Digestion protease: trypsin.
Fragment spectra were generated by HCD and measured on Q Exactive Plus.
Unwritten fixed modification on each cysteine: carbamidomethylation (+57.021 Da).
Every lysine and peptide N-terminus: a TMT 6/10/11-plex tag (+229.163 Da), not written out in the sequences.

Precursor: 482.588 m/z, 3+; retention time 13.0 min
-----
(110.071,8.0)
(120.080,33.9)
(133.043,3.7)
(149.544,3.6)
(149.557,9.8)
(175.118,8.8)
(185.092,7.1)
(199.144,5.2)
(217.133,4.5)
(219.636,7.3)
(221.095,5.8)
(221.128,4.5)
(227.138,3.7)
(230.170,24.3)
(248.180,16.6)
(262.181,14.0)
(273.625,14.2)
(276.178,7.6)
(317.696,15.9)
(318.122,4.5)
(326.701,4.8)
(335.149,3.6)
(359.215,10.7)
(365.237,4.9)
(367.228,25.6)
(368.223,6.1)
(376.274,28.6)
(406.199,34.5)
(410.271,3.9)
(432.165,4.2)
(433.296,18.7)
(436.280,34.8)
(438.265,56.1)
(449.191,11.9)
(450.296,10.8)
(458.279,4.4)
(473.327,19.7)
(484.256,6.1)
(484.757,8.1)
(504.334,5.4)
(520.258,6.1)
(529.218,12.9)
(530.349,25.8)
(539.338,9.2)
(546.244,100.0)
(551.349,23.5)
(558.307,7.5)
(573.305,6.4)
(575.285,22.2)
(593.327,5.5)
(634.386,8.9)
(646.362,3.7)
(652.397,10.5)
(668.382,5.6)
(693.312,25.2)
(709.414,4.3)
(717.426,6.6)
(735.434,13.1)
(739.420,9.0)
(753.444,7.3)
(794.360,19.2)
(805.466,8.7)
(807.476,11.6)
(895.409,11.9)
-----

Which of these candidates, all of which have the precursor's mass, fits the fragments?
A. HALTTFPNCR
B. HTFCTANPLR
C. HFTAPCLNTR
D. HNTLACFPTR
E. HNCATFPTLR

A, that is, HALTTFPNCR. Matched b and y ion counts: 16 for A, 2 for B, 2 for C, 2 for D and 3 for E.

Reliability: 99%
What each peak is: y1 at 175.12, y2 at 335.15, y3 at 449.19, y4 at 546.24, y4(2+) at 273.63, y5 at 693.31, y6 at 794.36, y7 at 895.41, b1 at 367.23, b2 at 438.27, b2(2+) at 219.64, b3 at 551.35, b3(2+) at 276.18, b4 at 652.40, b4(2+) at 326.70, b5 at 753.44, y2-NH3 at 318.12, y3-NH3 at 432.17, y4-NH3 at 529.22, b4-H2O at 634.39, b4-H2O(2+) at 317.70, b5-H2O at 735.43, b5-H2O(2+) at 368.22, a2 at 410.27, imm(H) at 110.07, imm(F) at 120.08, imm(C(cam)) at 133.04, cleaved tag at 230.17